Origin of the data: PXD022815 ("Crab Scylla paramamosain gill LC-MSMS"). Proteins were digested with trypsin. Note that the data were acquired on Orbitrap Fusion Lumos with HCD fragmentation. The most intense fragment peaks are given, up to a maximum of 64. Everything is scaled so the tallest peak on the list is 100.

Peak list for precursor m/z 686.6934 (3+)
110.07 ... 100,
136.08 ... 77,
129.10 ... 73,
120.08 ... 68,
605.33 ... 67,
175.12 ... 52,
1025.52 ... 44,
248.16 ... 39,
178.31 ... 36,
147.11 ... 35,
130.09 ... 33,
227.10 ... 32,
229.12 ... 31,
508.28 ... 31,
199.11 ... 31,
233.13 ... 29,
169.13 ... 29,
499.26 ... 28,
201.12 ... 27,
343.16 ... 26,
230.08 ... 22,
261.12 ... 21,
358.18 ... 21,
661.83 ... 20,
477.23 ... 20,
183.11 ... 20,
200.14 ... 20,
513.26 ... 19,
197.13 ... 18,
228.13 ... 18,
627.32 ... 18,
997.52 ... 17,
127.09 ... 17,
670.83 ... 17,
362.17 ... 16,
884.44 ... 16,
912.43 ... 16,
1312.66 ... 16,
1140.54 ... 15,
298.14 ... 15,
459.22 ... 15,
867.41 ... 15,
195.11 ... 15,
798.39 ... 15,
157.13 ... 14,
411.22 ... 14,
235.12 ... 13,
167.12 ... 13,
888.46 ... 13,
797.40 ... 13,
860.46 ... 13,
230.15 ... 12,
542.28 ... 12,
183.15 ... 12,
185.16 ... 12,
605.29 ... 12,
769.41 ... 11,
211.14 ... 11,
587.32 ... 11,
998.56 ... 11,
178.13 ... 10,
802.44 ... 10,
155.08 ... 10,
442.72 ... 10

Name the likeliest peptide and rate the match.
IDNIFREHIDSLPPYTK
Confidence: high
Also possible: none

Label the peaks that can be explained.
110.07 is H immonium | 120.08 is F immonium | 129.10 is y1-H2O | 130.09 is y1-NH3 | 136.08 is Y immonium | 147.11 is y1 | 167.12 is int. PP-CO | 183.15 is int. LP-CO | 195.11 is int. PP | 200.14 is int. NI-CO | 201.12 is a2 | 211.14 is int. LP | 228.13 is int. NI | 229.12 is b2 | 230.08 is int. DN | 230.15 is y2-H2O | 233.13 is int. PY-CO | 248.16 is y2 | 261.12 is int. PY | 343.16 is b3 | 358.18 is int. PPY | 362.17 is int. PYT | 411.22 is y3 | 459.22 is int. PPYT | 508.28 is y4 | 513.26 is b8++ | 587.32 is y5-H2O | 605.33 is y5 | 627.32 is b10++ | 661.83 is b11-H2O++ | 670.83 is b11++ | 860.46 is a7 | 888.46 is b7 | 997.52 is a8 | 1025.52 is b8

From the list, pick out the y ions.
y1, y2, y3, y4 and y5.